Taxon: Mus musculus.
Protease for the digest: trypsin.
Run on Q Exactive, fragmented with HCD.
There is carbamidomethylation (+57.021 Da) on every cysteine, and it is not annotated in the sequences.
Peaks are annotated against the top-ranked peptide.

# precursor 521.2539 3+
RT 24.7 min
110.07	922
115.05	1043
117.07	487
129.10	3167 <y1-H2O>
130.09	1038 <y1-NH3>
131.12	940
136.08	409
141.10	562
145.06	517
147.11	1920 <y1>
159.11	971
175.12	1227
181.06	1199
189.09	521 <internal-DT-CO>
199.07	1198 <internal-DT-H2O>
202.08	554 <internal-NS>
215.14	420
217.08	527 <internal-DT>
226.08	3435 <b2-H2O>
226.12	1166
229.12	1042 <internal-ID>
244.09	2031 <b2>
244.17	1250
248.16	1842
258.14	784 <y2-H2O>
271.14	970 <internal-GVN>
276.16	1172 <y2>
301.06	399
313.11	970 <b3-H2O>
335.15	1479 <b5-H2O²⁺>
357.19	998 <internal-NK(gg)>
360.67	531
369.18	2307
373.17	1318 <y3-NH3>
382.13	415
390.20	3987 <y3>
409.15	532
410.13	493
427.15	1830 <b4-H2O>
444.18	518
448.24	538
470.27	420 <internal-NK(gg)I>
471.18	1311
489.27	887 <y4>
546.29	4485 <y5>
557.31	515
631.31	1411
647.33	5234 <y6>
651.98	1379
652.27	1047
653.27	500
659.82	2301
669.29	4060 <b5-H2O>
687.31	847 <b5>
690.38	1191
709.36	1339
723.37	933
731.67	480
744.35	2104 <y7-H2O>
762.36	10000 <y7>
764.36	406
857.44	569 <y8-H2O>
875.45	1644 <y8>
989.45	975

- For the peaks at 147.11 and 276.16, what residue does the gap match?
  Gap of 129.05 observed, consistent with residue mass 129.04 for glutamate (E).

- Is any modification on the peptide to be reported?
  Yes. Mods: a diglycine remnant of ubiquitin on K5.

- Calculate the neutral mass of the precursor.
  1560.740 Da = 3 × (m/z − 1.00728).

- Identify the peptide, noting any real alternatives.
  ENSNK(gg)IDTGVNEK
Confidence: 99%

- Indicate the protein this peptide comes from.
  Pericentriolar material 1 protein (Pcm1, Q9R0L6), residues 715 to 727.

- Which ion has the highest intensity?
  m/z 762.36 corresponds to y7, i.e. the last 7 residues (DTGVNEK), charge 1+.

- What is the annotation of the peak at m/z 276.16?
  At m/z 276.16: y2, corresponding to the last 2 residues (EK), charge 1+.

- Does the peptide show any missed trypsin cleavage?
  None.